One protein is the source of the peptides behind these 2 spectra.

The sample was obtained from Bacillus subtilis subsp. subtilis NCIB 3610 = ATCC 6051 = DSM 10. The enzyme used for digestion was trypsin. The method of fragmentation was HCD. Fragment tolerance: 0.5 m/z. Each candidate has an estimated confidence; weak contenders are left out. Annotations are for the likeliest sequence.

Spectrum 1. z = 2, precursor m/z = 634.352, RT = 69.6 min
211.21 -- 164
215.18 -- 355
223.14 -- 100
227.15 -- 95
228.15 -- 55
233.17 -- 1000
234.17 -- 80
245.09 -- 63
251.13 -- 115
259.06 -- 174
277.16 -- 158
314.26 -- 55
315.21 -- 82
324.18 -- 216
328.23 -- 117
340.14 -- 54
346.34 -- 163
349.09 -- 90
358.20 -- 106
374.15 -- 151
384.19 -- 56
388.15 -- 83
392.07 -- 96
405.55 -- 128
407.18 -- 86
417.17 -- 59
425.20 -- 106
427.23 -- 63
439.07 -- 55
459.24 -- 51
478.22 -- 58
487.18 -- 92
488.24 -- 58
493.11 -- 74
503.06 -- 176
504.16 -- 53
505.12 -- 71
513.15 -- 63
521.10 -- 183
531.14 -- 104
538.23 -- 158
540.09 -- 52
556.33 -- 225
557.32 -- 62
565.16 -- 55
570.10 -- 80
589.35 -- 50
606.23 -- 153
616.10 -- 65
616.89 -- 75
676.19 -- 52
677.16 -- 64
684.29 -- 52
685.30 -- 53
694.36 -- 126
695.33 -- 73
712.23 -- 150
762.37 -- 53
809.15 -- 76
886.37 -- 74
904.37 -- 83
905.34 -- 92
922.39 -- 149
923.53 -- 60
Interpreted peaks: y2 = 233.17, y3 = 346.34, y4 = 459.24, y5 = 556.33, b2 = 251.13, b4 = 478.22, b5 = 565.16, b6 = 712.23, b8 = 922.39, y2-H2O = 215.18, y3-H2O = 328.23, b6-H2O = 694.36, b8-NH3 = 905.34, a2 = 223.14, a6 = 684.29, y8 or b8-H2O = 904.37, y5 M+1 = 557.32, b8 M+1 = 923.53
Potential peptides:
- YSLNSFPILTL	confident, 99%

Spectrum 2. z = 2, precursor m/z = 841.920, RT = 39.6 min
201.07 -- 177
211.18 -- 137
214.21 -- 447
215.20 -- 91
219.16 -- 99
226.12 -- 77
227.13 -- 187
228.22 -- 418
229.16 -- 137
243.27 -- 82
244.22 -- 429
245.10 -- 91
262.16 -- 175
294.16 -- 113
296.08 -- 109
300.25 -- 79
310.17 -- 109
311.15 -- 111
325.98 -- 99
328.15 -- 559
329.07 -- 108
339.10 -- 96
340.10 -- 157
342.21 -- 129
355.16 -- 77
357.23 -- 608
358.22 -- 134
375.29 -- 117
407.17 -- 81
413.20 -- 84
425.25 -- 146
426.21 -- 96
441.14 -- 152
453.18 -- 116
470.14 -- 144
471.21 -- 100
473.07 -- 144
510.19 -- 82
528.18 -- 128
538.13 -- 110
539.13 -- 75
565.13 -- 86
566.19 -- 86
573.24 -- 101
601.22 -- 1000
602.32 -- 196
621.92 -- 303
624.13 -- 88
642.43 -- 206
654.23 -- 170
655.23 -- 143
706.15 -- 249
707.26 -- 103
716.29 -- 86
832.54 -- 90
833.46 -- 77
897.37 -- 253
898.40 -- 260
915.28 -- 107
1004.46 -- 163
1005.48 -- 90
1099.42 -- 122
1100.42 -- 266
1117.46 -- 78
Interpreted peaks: y2 = 262.16, y3 = 375.29, y5 = 601.22, y6 = 716.29, y8 = 915.28, y10++ = 573.24, y11++ = 621.92, b2 = 214.21, b3 = 328.15, b4 = 441.14, b5 = 538.13, y3-H2O = 357.23, b3-H2O = 310.17, b3-NH3 = 311.15, a3 = 300.25, a4 = 413.20, y3-H2O M+1 = 358.22, y5 M+1 = 602.32
Potential peptides:
- NVNLPDDAKDPEISR	confident, 99%

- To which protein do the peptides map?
  Swarming motility protein SwrC (swrC, O31501).

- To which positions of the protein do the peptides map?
  NVNLPDDAKDPEISR (115-129), YSLNSFPILTL (130-140).

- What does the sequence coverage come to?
  26 of 1052 residues; coverage 2%.